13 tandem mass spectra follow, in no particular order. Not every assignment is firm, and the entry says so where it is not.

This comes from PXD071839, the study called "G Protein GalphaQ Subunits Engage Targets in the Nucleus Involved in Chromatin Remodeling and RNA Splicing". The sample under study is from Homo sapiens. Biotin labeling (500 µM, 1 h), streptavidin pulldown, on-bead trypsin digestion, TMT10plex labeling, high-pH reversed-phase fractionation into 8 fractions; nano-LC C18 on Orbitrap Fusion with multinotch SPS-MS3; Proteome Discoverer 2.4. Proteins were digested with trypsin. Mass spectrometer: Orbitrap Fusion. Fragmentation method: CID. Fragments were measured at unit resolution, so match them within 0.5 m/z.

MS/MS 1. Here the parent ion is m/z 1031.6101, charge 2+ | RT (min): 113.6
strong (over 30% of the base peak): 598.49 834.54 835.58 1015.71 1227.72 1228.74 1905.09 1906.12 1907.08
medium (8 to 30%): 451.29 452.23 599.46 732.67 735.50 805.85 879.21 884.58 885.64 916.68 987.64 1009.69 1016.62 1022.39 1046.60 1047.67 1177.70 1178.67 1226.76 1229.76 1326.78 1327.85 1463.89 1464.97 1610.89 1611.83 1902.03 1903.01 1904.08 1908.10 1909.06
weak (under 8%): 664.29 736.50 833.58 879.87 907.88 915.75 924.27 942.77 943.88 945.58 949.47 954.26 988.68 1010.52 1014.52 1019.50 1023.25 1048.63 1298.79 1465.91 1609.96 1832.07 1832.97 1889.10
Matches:
1. [+304.2071]-FK[+304.2071]MPDVHFK[+304.2071] via the M+1 peak (near certain)
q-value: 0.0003 | From protein: Neuroblast differentiation-associated protein AHNAK (AHNAK, Q09666) | Protein's organism: Homo sapiens
Identified fragments: 1227.72 = b5, 834.54 = y4, 1228.74 = b5 isotope, 835.58 = y4 isotope, 1015.71 = b3, 598.49 = y2, 884.58 = b2, 735.50 = y3, 451.29 = y1, 1463.89 = b7, 1046.60 = y6, 1464.97 = b7 isotope, 1022.39 = precursor-H2O(2+), 805.85 = y8(2+) or b8(2+), 1016.62 = b3 isotope, 1177.70 = y7, 1610.89 = b8, 1326.78 = b6, 1611.83 = b8 isotope, 1327.85 = b6 isotope, 987.64 = a3, 732.67 = b7(2+), 885.64 = b2 isotope, 1178.67 = y7 isotope, 599.46 = y2 isotope, 736.50 = y3 isotope, 1609.96 = y8, 949.47 = y5, 1298.79 = a6

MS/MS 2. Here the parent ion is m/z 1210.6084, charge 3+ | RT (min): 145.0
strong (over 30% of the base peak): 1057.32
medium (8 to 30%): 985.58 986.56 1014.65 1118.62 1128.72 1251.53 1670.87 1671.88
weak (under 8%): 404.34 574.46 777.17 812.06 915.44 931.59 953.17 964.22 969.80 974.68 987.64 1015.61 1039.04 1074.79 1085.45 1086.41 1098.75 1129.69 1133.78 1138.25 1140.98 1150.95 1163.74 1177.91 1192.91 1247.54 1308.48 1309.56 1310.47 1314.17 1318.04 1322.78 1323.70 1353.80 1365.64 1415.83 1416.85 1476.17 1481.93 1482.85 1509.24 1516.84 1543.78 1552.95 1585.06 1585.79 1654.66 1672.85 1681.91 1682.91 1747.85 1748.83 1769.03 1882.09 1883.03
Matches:
1. [+304.2071]-VGLPDEVNPQQAESLGFQSDDLPQFQYFR via the M+1 peak (very likely)
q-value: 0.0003 | From protein: Stonin-1 (STON1, Q9Y6Q2) | Protein's organism: Homo sapiens
Identified fragments: 985.58 = y7, 1128.72 = b8, 986.56 = y7 isotope, 1251.53 = y21(2+), 1014.65 = b7, 1322.78 = b22(2+), 1481.93 = b11, 974.68 = y16(2+), 1747.85 = y14, 1681.91 = b13, 1882.09 = b15, 574.46 = b3, 1415.83 = y11, 1416.85 = y11 isotope, 1883.03 = b15 isotope, 1353.80 = b10, 1769.03 = b14, 1015.61 = b7 isotope, 1074.79 = y18(2+), 1482.85 = b11 isotope, 1543.78 = y12, 1748.83 = y14 isotope, 1682.91 = b13 isotope, 1039.04 = y17(2+), 1585.06 = y27(2+), 1552.95 = b12, 404.34 = b1

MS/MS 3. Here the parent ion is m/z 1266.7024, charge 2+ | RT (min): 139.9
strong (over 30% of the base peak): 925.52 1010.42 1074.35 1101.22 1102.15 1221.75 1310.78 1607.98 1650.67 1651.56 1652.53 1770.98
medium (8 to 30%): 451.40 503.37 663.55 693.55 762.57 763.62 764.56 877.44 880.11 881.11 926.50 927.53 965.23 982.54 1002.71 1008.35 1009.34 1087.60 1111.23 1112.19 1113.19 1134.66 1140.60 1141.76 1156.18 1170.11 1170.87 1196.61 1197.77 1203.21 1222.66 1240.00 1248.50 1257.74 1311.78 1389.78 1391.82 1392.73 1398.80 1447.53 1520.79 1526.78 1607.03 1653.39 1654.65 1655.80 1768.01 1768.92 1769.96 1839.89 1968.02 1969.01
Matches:
1. [+304.2071]-VVC[+57.0215]VYGGTGISEQIAELK[+304.2071] via the M+1 peak (likely)
2. [+304.2071]-VVC[+57.0215]VYGGTGISEQ[+0.9840]IAELK[+304.2071] (long shot)
Either deamidation, or the instrument picked a heavier isotope.
From protein: Probable ATP-dependent RNA helicase DDX46 (DDX46, Q7L014) | Protein's organism: Homo sapiens
Identified fragments (top candidate): 1310.78 = b10, 925.52 = b5, 1221.75 = y8, 1311.78 = b10 isotope, 1607.03 = y13, 1140.60 = b8, 762.57 = b4, 764.56 = y4, 451.40 = y1, 926.50 = b5 isotope, 1391.82 = y10, 1222.66 = y8 isotope, 1392.73 = y10 isotope, 693.55 = y3, 503.37 = b2, 663.55 = b3, 1768.01 = b14, 763.62 = b4 isotope, 1968.02 = b16, 1141.76 = b8 isotope, 1134.66 = y7, 1526.78 = b12, 982.54 = b6

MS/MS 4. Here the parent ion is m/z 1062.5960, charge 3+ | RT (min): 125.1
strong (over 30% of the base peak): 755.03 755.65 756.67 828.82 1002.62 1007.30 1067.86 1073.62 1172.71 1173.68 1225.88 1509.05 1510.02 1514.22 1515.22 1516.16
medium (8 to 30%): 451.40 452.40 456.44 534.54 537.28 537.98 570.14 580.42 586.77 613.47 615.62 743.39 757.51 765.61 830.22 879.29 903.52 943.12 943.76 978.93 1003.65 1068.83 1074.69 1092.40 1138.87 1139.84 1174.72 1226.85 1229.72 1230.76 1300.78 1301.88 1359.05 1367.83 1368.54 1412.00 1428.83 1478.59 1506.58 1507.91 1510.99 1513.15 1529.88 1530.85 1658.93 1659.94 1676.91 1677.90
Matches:
1. [+304.2071]-FQYC[+57.0215]VAVGAQTFPSVSAPSK[+304.2071]K[+304.2071] via the M+1 peak (near certain)
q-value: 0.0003 | From protein: Double-stranded RNA-specific adenosine deaminase (ADAR, P55265) | Protein's organism: Homo sapiens
Identified fragments: 1509.05 = y9, 1172.71 = b7, 756.67 = b11-H2O(2+), 755.03 = y9(2+), 1510.02 = y9 isotope, 1225.88 = y6, 1007.30 = y14(2+), 1067.86 = y4, 1173.68 = b7 isotope, 1073.62 = b6, 1002.62 = b5, 828.82 = y10(2+), 1300.78 = b9, 534.54 = y4(2+), 1226.85 = y6 isotope, 830.22 = b12-H2O(2+), 1138.87 = y5, 1068.83 = y4 isotope, 879.29 = y11(2+), 765.61 = b11(2+), 1074.69 = b6 isotope, 615.62 = b8(2+), 1676.91 = b12, 903.52 = b4, 1301.88 = b9 isotope, 1229.72 = b8, 1428.83 = b10, 1658.93 = b12-H2O, 1003.65 = b5 isotope, 1092.40 = y16(2+), 1677.90 = b12 isotope, 1659.94 = b12-H2O isotope, 743.39 = b3, 570.14 = y5(2+), 452.40 = b1, 613.47 = y6(2+), 580.42 = b2, 1230.76 = b8 isotope, 1529.88 = b11, 1359.05 = b20-H2O(2+) or y20-NH3(2+), 451.40 = y1, 1412.00 = y8, 1530.85 = b11 isotope, 943.12 = y12(2+), 978.93 = y13(2+), 1139.84 = y5 isotope

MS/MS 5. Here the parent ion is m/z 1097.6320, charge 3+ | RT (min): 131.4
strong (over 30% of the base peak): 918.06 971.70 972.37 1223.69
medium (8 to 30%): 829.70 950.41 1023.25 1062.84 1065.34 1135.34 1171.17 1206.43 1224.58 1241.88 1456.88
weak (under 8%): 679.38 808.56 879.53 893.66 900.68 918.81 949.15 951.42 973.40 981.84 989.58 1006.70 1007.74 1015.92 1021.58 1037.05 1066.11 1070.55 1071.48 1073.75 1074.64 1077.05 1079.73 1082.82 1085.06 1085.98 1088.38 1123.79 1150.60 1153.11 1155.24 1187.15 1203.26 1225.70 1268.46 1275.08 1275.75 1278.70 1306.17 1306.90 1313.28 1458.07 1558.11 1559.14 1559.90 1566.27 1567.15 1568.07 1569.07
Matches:
1. [+304.2071]-HLSIILEK[+304.2071]DQLIQEAAAENNK[+304.2071] via the M+1 peak (near certain)
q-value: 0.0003 | From protein: Golgin subfamily B member 1 (GOLGB1, Q14789) | Protein's organism: Homo sapiens
Identified fragments: 1206.43 = b16(2+), 1135.34 = b14(2+), 1171.17 = b15(2+), 829.70 = b9(2+), 1241.88 = b17(2+), 1006.70 = b12(2+), 1021.58 = y7, 879.53 = y5, 893.66 = b10(2+), 1150.60 = y8, 679.38 = y3, 981.84 = b6, 1278.70 = y9, 1155.24 = y15(2+), 1268.46 = y17(2+)

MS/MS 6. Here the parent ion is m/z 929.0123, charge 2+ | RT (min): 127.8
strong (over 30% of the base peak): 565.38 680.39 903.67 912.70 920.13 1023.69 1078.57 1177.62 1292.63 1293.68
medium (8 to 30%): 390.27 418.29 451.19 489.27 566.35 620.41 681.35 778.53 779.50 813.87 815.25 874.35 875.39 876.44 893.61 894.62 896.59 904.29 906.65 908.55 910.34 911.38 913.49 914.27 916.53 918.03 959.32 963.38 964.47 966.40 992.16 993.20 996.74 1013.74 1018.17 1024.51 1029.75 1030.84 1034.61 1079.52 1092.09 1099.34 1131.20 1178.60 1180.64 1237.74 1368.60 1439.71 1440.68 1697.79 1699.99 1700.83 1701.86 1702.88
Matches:
1. [+304.2071]-IAMGTWNVN[+0.9840]GGK[+304.2071] (near certain)
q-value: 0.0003 | From protein: Synaptojanin-2 (SYNJ2, O15056) | Protein's organism: Homo sapiens
Identified fragments: 565.38 = y3, 1292.63 = b9, 680.39 = y4, 1177.62 = b8, 920.13 = precursor-H2O(2+), 1293.68 = b9 isotope, 1078.57 = b7, 418.29 = b1, 1178.60 = b8 isotope, 1439.71 = y11, 893.61 = y6, 1237.74 = y9, 620.41 = b3, 964.47 = b6, 1440.68 = y11 isotope, 489.27 = b2, 778.53 = b5, 779.50 = y5, 1180.64 = y8, 1368.60 = y10, 451.19 = y1, 566.35 = y3 isotope, 894.62 = y6 isotope, 390.27 = a1, 681.35 = y4 isotope

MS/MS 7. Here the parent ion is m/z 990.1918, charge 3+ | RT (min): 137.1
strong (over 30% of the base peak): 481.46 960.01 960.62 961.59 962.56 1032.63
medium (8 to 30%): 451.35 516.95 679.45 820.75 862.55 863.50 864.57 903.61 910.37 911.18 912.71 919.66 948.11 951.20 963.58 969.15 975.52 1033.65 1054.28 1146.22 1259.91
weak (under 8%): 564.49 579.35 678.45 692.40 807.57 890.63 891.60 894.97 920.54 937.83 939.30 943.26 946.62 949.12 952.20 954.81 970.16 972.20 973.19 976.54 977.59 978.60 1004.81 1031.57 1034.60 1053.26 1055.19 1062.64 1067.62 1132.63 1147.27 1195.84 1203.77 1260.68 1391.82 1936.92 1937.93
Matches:
1. HNVEVLGILSDDVETDTVAPGENLK[+304.2071] (near certain)
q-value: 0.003 | From protein: Eukaryotic peptide chain release factor GTP-binding subunit ERF3A (GSPT1, P15170) | Protein's organism: Homo sapiens
Identified fragments: 961.59 = y6, 1032.63 = y7, 481.46 = y6(2+), 962.56 = y6 isotope, 960.01 = b18-H2O(2+), 516.95 = y7(2+), 1033.65 = y7 isotope, 969.15 = b18(2+), 862.55 = b8, 919.66 = b17(2+), 451.35 = y1, 1259.91 = b24(2+), 1146.22 = b22(2+), 1054.28 = y17(2+), 975.52 = b9, 863.50 = b8 isotope, 864.57 = y5, 910.37 = b17-H2O(2+), 1936.92 = b18, 1937.93 = b18 isotope, 678.45 = y3, 976.54 = b9 isotope, 1004.81 = b19(2+), 564.49 = y2, 692.40 = b6, 1391.82 = b13, 579.35 = b5, 1053.26 = b20(2+), 1195.84 = y20(2+), 1062.64 = b10, 807.57 = y4

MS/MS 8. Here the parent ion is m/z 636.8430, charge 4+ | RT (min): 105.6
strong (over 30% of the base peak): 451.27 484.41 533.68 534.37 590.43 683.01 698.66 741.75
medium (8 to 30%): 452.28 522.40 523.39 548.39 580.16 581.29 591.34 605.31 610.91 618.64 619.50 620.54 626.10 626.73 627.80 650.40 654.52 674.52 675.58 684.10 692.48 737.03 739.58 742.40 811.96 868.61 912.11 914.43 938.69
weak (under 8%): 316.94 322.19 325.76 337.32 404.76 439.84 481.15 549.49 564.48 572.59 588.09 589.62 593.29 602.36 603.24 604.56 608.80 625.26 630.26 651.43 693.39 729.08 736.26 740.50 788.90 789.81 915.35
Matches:
1. [+304.2071]-SNSSSEAVLGQEELSAQAK[+304.2071] via the M+1 peak (near certain)
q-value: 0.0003 | From protein: Rab11 family-interacting protein 5 (RAB11FIP5, Q9BXF6) | Protein's organism: Homo sapiens
Identified fragments: 590.43 = b9(2+), 683.01 = y10(2+) or b11(2+), 451.27 = y1, 484.41 = b7(2+), 522.40 = y2, 739.58 = y11(2+), 452.28 = y1 isotope, 868.61 = b14(2+), 654.52 = y9(2+), 523.39 = y2 isotope, 650.40 = y3, 912.11 = b15(2+), 938.69 = b16-H2O(2+), 811.96 = b13(2+), 593.29 = b3, 788.90 = y12(2+), 651.43 = y3 isotope, 404.76 = y5(2+)

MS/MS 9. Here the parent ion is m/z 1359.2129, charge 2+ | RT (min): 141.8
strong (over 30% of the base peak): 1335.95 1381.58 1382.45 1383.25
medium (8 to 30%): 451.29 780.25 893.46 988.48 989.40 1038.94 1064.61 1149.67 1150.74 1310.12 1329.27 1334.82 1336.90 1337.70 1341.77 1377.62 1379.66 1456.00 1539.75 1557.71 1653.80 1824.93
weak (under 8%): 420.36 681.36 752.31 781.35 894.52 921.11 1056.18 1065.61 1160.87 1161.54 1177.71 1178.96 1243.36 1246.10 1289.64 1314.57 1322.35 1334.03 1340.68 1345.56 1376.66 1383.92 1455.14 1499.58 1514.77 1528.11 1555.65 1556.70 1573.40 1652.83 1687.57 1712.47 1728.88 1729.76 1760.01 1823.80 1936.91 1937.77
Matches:
1. [+304.2071]-TFQVLGNLYSEGDC[+57.0215]TYLK[+304.2071] via the M+1 peak (likely)
2. [+304.2071]-TFQVLGN[+0.9840]LYSEGDC[+57.0215]TYLK[+304.2071] (long shot)
Either deamidation, or the instrument picked a heavier isotope.
From protein: Methylcrotonoyl-CoA carboxylase subunit alpha, mitochondrial (MCCC1, Q96RQ3) | Protein's organism: Homo sapiens
Identified fragments (top candidate): 988.48 = y5, 989.40 = y5 isotope, 1064.61 = b7, 780.25 = b4, 451.29 = y1, 1539.75 = y10 or b11-NH3, 1149.67 = a8, 893.46 = b5, 1557.71 = b11 isotope, 1556.70 = b11, 681.36 = b3, 1937.77 = y14 isotope, 1340.68 = b9, 1728.88 = b13, 1823.80 = y13, 1065.61 = b7 isotope, 1652.83 = y11, 1177.71 = b8, 1936.91 = y14, 781.35 = b4 isotope, 1729.76 = b13 isotope, 1289.64 = y8, 894.52 = b5 isotope, 1376.66 = y9

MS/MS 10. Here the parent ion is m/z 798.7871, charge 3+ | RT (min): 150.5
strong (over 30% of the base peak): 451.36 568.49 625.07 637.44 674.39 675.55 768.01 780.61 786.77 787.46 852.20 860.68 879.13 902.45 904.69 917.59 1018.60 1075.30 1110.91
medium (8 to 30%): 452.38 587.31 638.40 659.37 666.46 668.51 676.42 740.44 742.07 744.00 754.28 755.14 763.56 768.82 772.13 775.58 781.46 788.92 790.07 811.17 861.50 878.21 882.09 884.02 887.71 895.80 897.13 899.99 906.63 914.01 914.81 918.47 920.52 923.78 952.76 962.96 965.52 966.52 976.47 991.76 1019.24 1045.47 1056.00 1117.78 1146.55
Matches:
1. [+304.2071]-LFGETILGLTQGSVSDLLAR (very likely)
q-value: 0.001 | From protein: Homeobox protein cut-like 1 (CUX1, P39880) | Protein's organism: Homo sapiens
Identified fragments: 1075.30 = b18(2+), 675.55 = b10(2+), 768.01 = b12(2+), 852.20 = b14-H2O(2+) or b5, 674.39 = y6, 1110.91 = b19(2+), 917.59 = y9, 904.69 = b15(2+), 1018.60 = b17(2+), 587.31 = y5, 1045.47 = y10, 772.13 = y15(2+), 1146.55 = y11, 918.47 = y9 isotope, 965.52 = b6

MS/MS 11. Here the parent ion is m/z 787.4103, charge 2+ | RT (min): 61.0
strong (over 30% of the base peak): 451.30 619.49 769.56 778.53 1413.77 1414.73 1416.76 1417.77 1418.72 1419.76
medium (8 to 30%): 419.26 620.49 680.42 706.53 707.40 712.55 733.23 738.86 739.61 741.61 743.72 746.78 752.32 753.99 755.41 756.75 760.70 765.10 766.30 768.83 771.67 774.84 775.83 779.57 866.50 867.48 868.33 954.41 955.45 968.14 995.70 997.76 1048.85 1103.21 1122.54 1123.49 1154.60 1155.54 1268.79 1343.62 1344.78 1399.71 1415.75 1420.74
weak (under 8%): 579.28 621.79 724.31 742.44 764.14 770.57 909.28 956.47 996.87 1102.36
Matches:
1. [+304.2071]-NC[+57.0215]QC[+57.0215]SPAK[+304.2071] via the M+1 peak (near certain)
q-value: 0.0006 | From protein: Sulfate transporter (SLC26A2, P50443) | Protein's organism: Homo sapiens
Identified fragments: 619.49 = y3, 451.30 = y1, 706.53 = y4, 707.40 = b3, 954.41 = b5, 1122.54 = b7, 955.45 = b5 isotope, 867.48 = b4, 1123.49 = b7 isotope, 866.50 = y5, 620.49 = y3 isotope, 1154.60 = y7, 868.33 = b4 isotope, 419.26 = b1, 1155.54 = y7 isotope, 579.28 = b2

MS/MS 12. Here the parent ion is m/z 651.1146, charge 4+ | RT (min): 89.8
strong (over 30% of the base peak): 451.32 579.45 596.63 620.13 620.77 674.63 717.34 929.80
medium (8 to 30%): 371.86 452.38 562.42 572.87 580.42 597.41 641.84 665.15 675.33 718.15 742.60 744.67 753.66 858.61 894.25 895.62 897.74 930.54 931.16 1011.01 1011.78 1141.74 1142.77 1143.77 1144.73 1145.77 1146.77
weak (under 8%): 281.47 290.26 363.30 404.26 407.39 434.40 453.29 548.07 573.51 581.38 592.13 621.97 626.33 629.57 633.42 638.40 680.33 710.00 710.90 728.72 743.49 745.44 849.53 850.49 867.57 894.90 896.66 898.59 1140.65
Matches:
1. [+304.2071]-IHGSGHVEEPASPLAAYQK[+304.2071] via the M+2 peak (near certain)
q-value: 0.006 | From protein: Ankyrin-3 (ANK3, Q12955) | Protein's organism: Homo sapiens
Identified fragments: 620.13 = b16(3+), 717.34 = b18(3+), 596.63 = b15(3+), 929.80 = b16(2+), 451.32 = y1, 579.45 = y2, 674.63 = b10(2+) or b17(3+), 894.25 = b15(2+), 371.86 = y3(2+), 572.87 = b14(3+), 452.38 = y1 isotope, 580.42 = y2 isotope, 675.33 = y10(2+), 753.66 = b12(2+), 742.60 = y3, 744.67 = b12-H2O(2+), 562.42 = y2-NH3, 858.61 = b14(2+), 1011.01 = b17(2+), 407.39 = y4(2+), 743.49 = y3 isotope, 290.26 = y2(2+), 710.00 = b11(2+), 849.53 = b14-H2O(2+), 548.07 = y7(2+), 434.40 = y1-NH3, 867.57 = y5-NH3

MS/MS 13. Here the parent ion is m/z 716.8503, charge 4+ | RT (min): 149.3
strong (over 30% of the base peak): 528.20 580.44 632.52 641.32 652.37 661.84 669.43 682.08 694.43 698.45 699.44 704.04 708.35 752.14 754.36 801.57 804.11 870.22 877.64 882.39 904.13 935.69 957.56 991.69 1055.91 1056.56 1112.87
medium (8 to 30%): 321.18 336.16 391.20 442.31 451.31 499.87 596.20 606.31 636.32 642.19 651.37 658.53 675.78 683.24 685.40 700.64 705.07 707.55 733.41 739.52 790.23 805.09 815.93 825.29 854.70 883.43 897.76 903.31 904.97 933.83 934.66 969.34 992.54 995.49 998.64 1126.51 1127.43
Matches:
1. [+304.2071]-N[+0.9840]GEFELMHVDEFIDELLHSER (very likely)
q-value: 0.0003 | From protein: Pre-mRNA-splicing factor 38A (PRPF38A, Q8NAV1) | Protein's organism: Homo sapiens
Identified fragments: 877.64 = b12(2+), 991.69 = b14(2+), 528.20 = y4, 870.22 = y14(2+), 641.32 = y5, 804.11 = b11(2+), 1055.91 = b15(2+), 1112.87 = b16(2+), 754.36 = y6, 682.08 = b9(2+), 694.43 = y11(2+), 632.52 = b8(2+), 801.57 = y13(2+), 752.14 = y12(2+), 882.39 = b5, 580.44 = y14(3+), 935.69 = y15(2+), 661.84 = y16(3+), 933.83 = b13(2+), 815.93 = y20(3+), 642.19 = y5 isotope, 391.20 = y3, 606.31 = b3, 854.70 = b19(3+), 1126.51 = b7, 739.52 = b10(2+), 321.18 = y5(2+), 995.49 = b6, 998.64 = y8, 499.87 = y8(2+), 1127.43 = b7 isotope